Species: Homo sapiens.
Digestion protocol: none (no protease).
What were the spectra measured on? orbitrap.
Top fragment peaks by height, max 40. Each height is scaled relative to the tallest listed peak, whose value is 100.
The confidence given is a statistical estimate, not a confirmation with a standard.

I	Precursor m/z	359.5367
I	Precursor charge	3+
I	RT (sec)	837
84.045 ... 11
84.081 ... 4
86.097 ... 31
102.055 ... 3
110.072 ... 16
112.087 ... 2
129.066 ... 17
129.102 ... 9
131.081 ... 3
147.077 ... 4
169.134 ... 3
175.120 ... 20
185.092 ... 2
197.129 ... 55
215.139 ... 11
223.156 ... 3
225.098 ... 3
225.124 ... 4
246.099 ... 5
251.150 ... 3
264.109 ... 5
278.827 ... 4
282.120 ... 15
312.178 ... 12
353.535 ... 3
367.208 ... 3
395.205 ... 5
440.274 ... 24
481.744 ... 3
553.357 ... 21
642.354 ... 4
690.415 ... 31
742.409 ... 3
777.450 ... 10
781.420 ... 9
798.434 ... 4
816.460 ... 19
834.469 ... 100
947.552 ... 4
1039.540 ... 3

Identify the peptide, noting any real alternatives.
EIGSHIKHR
Probability correct: 0.99
Lower-ranked matches: none

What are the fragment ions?
175.120  y(1)
312.178  y(2)
440.274  y(3)
553.357  y(4)
690.415  y(5)
777.450  y(6)
834.469  y(7)
278.827  y(7)+++
947.552  y(8)
816.460  y(7)-H2O
225.124  b(2)-H2O
102.055  a(1)
215.139  a(2)
353.535  prec-H2O+++
223.156  internal HI-CO
225.098  internal SH
251.150  internal HI
264.109  internal GSH-H2O
282.120  internal GSH
395.205  internal IGSH
84.045  imm(E-H2O)
84.081  imm(K-NH3)
86.097  imm(L/I)
110.072  imm(H)
112.087  imm(R-NH3)